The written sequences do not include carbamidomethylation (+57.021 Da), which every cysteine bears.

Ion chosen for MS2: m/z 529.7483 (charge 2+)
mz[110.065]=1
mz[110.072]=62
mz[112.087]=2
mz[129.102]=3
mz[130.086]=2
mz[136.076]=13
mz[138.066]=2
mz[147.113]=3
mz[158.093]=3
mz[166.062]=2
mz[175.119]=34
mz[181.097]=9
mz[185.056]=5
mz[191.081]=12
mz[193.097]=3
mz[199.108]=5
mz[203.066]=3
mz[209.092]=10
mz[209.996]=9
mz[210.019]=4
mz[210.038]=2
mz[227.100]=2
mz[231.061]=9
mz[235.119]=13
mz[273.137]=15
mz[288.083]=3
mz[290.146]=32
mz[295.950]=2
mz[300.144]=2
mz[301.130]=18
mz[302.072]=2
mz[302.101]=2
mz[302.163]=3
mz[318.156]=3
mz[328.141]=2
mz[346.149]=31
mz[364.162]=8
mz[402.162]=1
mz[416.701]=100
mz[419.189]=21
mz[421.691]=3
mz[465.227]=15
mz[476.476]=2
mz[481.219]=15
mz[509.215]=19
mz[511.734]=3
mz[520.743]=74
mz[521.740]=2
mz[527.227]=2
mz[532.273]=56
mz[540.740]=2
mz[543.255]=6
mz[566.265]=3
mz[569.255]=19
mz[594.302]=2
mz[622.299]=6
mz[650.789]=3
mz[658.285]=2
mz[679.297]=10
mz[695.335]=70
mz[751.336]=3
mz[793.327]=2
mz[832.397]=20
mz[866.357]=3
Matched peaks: 175.119 is y(1), 290.146 is y(2), 419.189 is y(3), 532.273 is y(4), 695.335 is y(5), 832.397 is y(6), 416.701 is y(6)^2+, 465.227 is y(7)^2+, 227.100 is b(2), 364.162 is b(3), 527.227 is b(4), 158.093 is y(1)-NH3, 402.162 is y(3)-NH3, 209.092 is b(2)-H2O, 346.149 is b(3)-H2O, 509.215 is b(4)-H2O, 622.299 is b(5)-H2O, 751.336 is b(6)-H2O, 199.108 is a(2), 520.743 is parent-H2O^2+, 235.119 is int. PH, 273.137 is int. HY-CO, 301.130 is int. HY, 543.255 is int. HYIE, 110.072 is immonium H, 112.087 is immonium R-NH3, 136.076 is immonium Y
Leading candidate: EPHYIEDR (99%)
Mods: none; Molecular formula: C46H67N13O16; Calculated mass: 1057.4829 Da; Precursor mass error: -0.8 ppm; Neutral mass: 1057.482 Da; Order not fixed by the main ion series: none

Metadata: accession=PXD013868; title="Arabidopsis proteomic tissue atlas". The sample was prepared from Arabidopsis thaliana. Sample details: strain: Columbia-0; genotype: wild type. Proteolysis: trypsin. Fragmentation: HCD; instrument: Q Exactive HF.